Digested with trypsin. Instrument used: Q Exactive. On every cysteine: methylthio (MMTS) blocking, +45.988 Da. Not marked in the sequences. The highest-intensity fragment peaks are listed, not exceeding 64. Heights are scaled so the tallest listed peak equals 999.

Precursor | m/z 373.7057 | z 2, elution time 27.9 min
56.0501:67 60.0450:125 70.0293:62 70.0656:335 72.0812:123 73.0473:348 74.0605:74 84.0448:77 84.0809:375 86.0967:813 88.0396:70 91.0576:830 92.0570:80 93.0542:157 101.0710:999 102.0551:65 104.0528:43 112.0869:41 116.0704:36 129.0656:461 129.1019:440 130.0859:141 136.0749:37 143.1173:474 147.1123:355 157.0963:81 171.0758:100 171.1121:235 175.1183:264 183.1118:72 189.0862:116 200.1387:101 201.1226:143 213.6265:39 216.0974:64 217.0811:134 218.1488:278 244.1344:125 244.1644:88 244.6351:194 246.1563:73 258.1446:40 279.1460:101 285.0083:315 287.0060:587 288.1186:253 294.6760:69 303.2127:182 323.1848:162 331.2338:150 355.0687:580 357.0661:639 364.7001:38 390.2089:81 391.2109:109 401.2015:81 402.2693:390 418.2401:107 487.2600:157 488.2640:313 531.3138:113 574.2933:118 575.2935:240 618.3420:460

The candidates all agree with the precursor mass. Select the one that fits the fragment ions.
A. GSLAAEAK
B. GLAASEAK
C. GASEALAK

C (GASEALAK).

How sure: almost certain, 99%
Peak labels: 147.11 (y1), 218.15 (y2), 331.23 (y3), 402.27 (y4), 531.31 (y5), 618.34 (y6), 129.07 (b2), 216.10 (b3), 129.10 (y1-H2O), 130.09 (y1-NH3), 200.14 (y2-H2O), 201.12 (y2-NH3), 101.07 (a2), 364.70 (prec-H2O^2+), 288.12 (int. ASE), 401.20 (int. SEAL), 60.05 (imm S), 84.04 (imm E-H2O), 84.08 (imm K-NH3), 86.10 (imm L/I), 102.06 (imm E)